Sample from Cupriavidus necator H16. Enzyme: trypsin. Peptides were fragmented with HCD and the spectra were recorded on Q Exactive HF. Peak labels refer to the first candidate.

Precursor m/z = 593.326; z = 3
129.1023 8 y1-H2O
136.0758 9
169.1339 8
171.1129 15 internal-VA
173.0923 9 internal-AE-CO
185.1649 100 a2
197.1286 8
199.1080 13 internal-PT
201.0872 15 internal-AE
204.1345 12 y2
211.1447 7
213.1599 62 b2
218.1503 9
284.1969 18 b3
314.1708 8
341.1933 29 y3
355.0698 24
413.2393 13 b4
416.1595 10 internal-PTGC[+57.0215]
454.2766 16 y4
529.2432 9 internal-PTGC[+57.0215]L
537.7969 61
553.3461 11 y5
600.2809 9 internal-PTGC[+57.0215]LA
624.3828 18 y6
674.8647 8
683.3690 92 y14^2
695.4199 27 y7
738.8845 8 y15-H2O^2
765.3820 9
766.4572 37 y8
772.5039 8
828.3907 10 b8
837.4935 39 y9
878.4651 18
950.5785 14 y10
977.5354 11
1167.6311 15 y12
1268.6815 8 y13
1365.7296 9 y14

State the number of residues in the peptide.
Peptide length = 18 residues.

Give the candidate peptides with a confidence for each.
IVAEPTGC[+57.0215]LAAAAVLHGK (0.99)

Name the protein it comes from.
Threo-3-hydroxy-L-aspartate ammonia-lyase (tdcB, Q0K3S3), residues 276 to 293.